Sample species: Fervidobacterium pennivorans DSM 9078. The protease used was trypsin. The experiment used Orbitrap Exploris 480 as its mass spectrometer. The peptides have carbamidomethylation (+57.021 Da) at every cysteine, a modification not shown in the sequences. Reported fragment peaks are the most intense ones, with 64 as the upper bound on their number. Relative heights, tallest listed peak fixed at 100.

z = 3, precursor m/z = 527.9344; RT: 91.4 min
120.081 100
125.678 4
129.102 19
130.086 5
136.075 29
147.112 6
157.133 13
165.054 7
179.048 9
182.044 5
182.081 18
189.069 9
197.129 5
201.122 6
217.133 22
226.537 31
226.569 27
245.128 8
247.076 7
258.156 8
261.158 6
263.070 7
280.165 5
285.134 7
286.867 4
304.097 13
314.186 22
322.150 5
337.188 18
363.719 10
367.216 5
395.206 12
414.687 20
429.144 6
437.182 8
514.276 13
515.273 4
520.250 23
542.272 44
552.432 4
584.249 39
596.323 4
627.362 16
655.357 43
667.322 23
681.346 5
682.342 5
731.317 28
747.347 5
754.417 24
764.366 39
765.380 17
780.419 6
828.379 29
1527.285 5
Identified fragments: y2 +RM[Oxidation] = 322.150, y3 +D = 437.182, y4 +F = 584.249, y5 +F = 731.317, y6 +P = 828.379, y6++ = 414.687, b4 = 395.206, b5 +F = 542.272, b6 +I = 655.357, b7 +V = 754.417, y2-CH4SO = 258.156, y4-CH4SO = 520.250, y5-CH4SO = 667.322, a5 = 514.276, a6 = 627.362, VP internal = 197.129, PF-CO internal = 217.133, PF internal = 245.128, FI internal = 261.158, HF internal = 285.134, imm F = 120.081
Proposed peptide: SGLHFIVPFFDRM[Oxidation] (very high)
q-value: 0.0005 | Organism: Fervidobacterium pennivorans | Observed mass: 1580.781 Da | Order not fixed by the main ion series: S1-H4, R12-M13